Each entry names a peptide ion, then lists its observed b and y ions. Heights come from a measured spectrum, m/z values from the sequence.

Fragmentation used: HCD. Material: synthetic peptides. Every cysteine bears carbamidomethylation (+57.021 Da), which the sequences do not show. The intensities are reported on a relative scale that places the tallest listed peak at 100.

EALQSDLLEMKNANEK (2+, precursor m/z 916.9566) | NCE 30
- 147.113:30 [y1]
- 201.087:69 [b2]
- 276.155:19 [y2]
- 314.171:33 [b3]
- 390.198:37 [y3]
- 442.230:17 [b4]
- 461.235:31 [y4]
- 529.262:5 [b5]
- 575.278:62 [y5]
- 595.316:15 [y10++]
- 644.289:23 [b6]
- 696.345:32 [y12++]
- 703.373:51 [y6]
- 757.373:17 [b7]
- 760.375:62 [y13++]
- 816.917:75 [y14++]
- 834.414:78 [y7]
- 852.435:37 [y15++]
- 870.457:9 [b8]
- 963.456:89 [y8]
- 1076.541:80 [y9]
- 1189.625:59 [y10]
- 1304.651:40 [y11]
- 1391.683:100 [y12]
- 1519.742:26 [y13]
- 1557.758:6 [b14]

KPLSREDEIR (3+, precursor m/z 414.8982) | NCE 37
- 175.119:44 [y1]
- 209.126:1 [y3++]
- 288.203:77 [y2]
- 409.212:2 [y6++]
- 417.246:25 [y3]
- 452.728:17 [y7++]
- 509.270:32 [y8++]
- 532.273:7 [y4]
- 557.796:100 [y9++]
- 661.315:11 [y5]

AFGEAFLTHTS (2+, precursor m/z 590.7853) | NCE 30
- 207.098:6 [y2]
- 219.113:67 [b2]
- 276.134:33 [b3]
- 344.156:42 [y3]
- 405.177:24 [b4]
- 445.204:38 [y4]
- 476.214:6 [b5]
- 555.267:6 [y10++]
- 558.288:34 [y5]
- 623.282:3 [b6]
- 705.357:39 [y6]
- 776.394:50 [y7]
- 905.436:12 [y8]
- 962.458:100 [y9]
- 1109.526:3 [y10]